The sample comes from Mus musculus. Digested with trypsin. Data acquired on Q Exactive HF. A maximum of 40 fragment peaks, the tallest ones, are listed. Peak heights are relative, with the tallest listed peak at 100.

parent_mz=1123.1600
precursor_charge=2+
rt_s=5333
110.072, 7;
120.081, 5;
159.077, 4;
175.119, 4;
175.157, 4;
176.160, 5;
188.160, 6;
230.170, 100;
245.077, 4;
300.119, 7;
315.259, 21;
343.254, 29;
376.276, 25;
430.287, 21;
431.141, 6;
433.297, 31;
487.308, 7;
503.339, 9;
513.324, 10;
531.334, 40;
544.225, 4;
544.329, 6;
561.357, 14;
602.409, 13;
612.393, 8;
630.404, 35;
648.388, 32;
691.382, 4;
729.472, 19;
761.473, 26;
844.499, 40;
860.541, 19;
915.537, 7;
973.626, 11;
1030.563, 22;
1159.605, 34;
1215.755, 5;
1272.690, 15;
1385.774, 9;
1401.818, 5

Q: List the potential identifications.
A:
1. [+229.1629]-LSTVVDADEIIVLSQGK[+229.1629] - 0.99

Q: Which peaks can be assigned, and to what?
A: 230.170: whole tag, 245.077: DE internal, 315.259: a1, 343.254: b1, 376.276: y1, 430.287: b2, 431.141: DADE internal, 433.297: y2, 503.339: a3, 513.324: b3-H2O, 531.334: b3, 544.329: y3-NH3, 561.357: y3, 602.409: a4, 612.393: b4-H2O, 630.404: b4, 648.388: y4, 729.472: b5, 761.473: y5, 844.499: b6, 860.541: y6, 915.537: b7, 973.626: y7, 1030.563: b8, 1159.605: b9, 1215.755: y9, 1272.690: b10, 1385.774: b11, 1401.818: y11

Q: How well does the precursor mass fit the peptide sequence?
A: The m/z calculates to 1123.1564, so the error is +3.2 ppm.